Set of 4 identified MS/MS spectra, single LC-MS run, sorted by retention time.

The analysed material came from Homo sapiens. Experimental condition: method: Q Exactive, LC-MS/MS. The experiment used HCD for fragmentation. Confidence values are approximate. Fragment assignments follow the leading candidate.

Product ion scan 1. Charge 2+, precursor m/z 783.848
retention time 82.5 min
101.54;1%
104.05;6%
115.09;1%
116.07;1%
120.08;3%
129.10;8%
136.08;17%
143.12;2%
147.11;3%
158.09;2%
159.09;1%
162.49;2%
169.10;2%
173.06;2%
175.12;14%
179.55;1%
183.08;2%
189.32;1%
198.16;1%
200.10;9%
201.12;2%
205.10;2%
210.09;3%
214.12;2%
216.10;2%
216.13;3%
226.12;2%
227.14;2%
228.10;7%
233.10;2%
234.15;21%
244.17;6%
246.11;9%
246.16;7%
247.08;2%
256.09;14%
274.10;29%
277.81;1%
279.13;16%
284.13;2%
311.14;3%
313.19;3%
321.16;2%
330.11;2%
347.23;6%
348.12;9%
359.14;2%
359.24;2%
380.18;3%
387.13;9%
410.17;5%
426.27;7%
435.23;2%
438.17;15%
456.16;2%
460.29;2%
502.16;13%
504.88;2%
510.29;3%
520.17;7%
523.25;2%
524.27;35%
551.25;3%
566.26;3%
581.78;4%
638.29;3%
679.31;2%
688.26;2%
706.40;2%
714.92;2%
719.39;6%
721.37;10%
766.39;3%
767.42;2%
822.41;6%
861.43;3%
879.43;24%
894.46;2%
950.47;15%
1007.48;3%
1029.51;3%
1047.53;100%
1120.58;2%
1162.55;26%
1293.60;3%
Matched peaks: 104.05 = immonium M; 158.09 = y1-NH3; 169.10 = internal PA; 173.06 = b2; 175.12 = y1; 205.10 = internal TM-CO; 226.12 = internal PAG; 233.10 = internal TM; 246.11 = a3; 246.16 = y2; 247.08 = internal MD; 256.09 = b3-H2O; 274.10 = b3; 284.13 = internal DPA; 330.11 = internal TMD-H2O; 348.12 = internal TMD; 359.24 = y3; 387.13 = b4-H2O; 460.29 = y4; 502.16 = b5-H2O; 520.17 = b5; 524.27 = y10++; 581.78 = y11++; 638.29 = y12-H2O++; 688.26 = b7; 721.37 = y6; 822.41 = y7; 861.43 = y8-H2O; 879.43 = y8; 950.47 = y9; 1029.51 = y10-H2O; 1047.53 = y10; 1162.55 = y11; 1293.60 = y12
ID: DGTMDPAGTC[Carbamidomethyl]TTLAR
Certainty: 99%
Elemental formula: C61H103N19O25S2
Taxon: Homo sapiens

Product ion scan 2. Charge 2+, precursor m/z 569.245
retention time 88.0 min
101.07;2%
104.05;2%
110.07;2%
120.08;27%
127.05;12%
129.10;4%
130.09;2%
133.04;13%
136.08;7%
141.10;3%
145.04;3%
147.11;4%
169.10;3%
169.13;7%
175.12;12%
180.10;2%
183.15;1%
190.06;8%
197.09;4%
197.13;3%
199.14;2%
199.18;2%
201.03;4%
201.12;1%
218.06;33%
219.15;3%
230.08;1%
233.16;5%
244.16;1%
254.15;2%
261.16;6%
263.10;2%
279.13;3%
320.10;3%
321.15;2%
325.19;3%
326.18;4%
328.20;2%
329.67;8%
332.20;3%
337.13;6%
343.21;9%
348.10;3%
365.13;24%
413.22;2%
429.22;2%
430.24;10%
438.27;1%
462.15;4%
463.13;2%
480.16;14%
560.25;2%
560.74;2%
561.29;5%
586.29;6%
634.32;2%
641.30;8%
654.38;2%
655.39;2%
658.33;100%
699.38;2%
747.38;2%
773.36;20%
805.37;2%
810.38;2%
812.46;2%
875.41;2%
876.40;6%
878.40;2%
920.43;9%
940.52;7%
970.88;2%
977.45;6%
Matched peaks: 104.05 = immonium M; 120.08 = immonium F; 133.04 = a1; 141.10 = internal PA-CO; 169.10 = internal PA; 175.12 = y1; 190.06 = a2; 218.06 = b2; 263.10 = internal FD; 321.15 = y6-NH3++; 326.18 = y3-NH3; 329.67 = y6++; 337.13 = a3; 343.21 = y3; 365.13 = b3; 413.22 = y4-NH3; 430.24 = y4; 462.15 = b4-H2O; 480.16 = b4; 561.29 = y5; 641.30 = y6-NH3; 658.33 = y6; 773.36 = y7; 920.43 = y8; 977.45 = y9
ID: C[Carbamidomethyl]GFDPMSPAR
Certainty: 99%
Elemental formula: C47H72N14O15S2
Taxon: Homo sapiens

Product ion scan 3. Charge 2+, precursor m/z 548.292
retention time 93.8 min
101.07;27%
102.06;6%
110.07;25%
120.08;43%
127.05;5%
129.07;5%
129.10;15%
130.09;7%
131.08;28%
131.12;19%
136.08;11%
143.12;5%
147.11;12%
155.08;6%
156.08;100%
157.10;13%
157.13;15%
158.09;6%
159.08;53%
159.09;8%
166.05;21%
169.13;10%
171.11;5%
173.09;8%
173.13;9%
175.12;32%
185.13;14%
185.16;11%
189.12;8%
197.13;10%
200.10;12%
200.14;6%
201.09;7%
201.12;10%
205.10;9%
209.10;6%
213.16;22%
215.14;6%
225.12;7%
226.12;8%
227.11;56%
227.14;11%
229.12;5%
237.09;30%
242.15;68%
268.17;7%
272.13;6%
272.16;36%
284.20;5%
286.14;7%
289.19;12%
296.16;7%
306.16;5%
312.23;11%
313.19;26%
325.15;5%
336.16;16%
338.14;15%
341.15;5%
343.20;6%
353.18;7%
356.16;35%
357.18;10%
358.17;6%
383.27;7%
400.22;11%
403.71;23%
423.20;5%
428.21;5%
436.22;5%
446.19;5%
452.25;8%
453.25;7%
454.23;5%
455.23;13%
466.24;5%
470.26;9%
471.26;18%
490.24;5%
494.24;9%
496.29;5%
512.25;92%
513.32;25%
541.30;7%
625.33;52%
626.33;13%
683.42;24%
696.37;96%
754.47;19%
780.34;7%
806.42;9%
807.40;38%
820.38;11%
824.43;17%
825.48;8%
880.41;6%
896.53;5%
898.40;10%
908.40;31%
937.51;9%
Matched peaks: 101.07 = immonium Q; 102.06 = immonium E; 110.07 = immonium H; 129.10 = internal GV-CO; 131.08 = a2; 143.12 = internal IG-CO; 156.08 = y1; 157.10 = internal GV; 157.13 = internal AL-CO; 159.08 = b2; 171.11 = internal IG; 173.09 = internal EA-CO; 185.13 = internal AL; 200.10 = internal QA; 201.09 = internal EA; 201.12 = internal VE-CO; 209.10 = y2-H2O; 227.11 = y2; 229.12 = internal VE; 242.15 = internal LQ; 272.16 = b3; 286.14 = internal GVE; 313.19 = internal ALQ; 338.14 = y3-H2O; 356.16 = y3; 357.18 = internal GVEA; 400.22 = b4; 403.71 = y8-H2O++; 453.25 = b5-H2O; 454.23 = b5-NH3; 455.23 = y4; 471.26 = b5; 494.24 = y5-H2O; 512.25 = y5; 625.33 = y6; 696.37 = y7; 806.42 = y8-H2O; 807.40 = y8-NH3; 824.43 = y8; 937.51 = y9
ID: SALQAIGVEAH
Certainty: 99%
Elemental formula: C47H78N14O16
Taxon: Homo sapiens

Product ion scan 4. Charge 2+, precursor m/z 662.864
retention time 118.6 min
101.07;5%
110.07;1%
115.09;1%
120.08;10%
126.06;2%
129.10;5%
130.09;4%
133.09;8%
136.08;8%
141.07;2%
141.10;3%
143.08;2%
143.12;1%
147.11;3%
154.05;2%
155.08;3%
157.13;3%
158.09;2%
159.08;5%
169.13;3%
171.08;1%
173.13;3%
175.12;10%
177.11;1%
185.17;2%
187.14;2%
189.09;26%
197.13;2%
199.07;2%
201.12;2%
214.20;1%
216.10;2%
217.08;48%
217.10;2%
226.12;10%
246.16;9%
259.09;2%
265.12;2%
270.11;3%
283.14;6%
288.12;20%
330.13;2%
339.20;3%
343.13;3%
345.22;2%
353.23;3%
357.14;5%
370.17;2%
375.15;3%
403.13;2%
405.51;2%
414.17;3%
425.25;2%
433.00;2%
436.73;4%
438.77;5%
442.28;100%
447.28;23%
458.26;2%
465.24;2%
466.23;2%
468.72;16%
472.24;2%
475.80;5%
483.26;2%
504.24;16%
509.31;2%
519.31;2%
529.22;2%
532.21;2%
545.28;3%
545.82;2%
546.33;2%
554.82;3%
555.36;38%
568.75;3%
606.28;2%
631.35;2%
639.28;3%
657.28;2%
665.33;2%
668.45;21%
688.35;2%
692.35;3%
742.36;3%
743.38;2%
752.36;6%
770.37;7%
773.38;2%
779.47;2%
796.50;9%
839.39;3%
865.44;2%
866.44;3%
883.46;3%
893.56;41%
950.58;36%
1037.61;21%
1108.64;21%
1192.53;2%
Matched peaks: 101.07 = immonium Q; 141.07 = internal AS-H2O; 155.08 = internal GP; 159.08 = internal AS; 169.13 = internal PV-CO; 189.09 = a2; 197.13 = internal PV; 199.07 = b2-H2O; 216.10 = internal ASG; 217.08 = b2; 226.12 = internal PQ; 246.16 = y2; 270.11 = b3-H2O; 283.14 = internal GPQ; 288.12 = b3; 339.20 = internal PQL; 345.22 = y3; 353.23 = internal PVR; 357.14 = b4-H2O; 370.17 = internal SGPQ; 375.15 = b4; 414.17 = b5-H2O; 425.25 = y4-NH3; 438.77 = y8-NH3++; 442.28 = y4; 447.28 = y8++; 475.80 = y9++; 519.31 = y10++; 529.22 = b6; 545.82 = y11-H2O++; 546.33 = y11-H2O++ isotope; 554.82 = y11++; 555.36 = y5; 639.28 = b7-H2O; 657.28 = b7; 668.45 = y6; 752.36 = b8-H2O; 770.37 = b8; 796.50 = y7; 865.44 = b9-H2O; 883.46 = b9; 893.56 = y8; 950.58 = y9; 1037.61 = y10; 1108.64 = y11
ID: SEASGPQLLPVRA
Certainty: 99%
Elemental formula: C57H97N17O19
Taxon: Homo sapiens